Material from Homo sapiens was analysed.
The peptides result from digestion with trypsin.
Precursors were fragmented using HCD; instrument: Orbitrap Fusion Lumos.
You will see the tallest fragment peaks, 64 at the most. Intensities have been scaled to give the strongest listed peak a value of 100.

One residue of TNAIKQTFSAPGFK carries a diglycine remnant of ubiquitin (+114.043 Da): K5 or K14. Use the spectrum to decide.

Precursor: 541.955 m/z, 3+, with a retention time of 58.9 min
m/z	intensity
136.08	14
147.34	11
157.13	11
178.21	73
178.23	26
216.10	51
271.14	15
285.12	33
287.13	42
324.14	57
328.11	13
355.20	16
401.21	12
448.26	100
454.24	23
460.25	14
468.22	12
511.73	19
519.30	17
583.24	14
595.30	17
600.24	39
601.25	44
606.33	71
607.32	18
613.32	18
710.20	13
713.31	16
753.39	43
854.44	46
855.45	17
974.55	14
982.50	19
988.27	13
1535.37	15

The site is K5, that is, TNAIK[+114.0429]QTFSAPGFK. y4 at 448.26, y6 at 606.33 and y8 at 854.44 will fit K5 but will not fit K14.

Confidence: confident, 99%
Peak identities:
216.10 b2
287.13 b3
448.26 y4
519.30 y5
606.33 y6
753.39 y7
854.44 y8
982.50 y9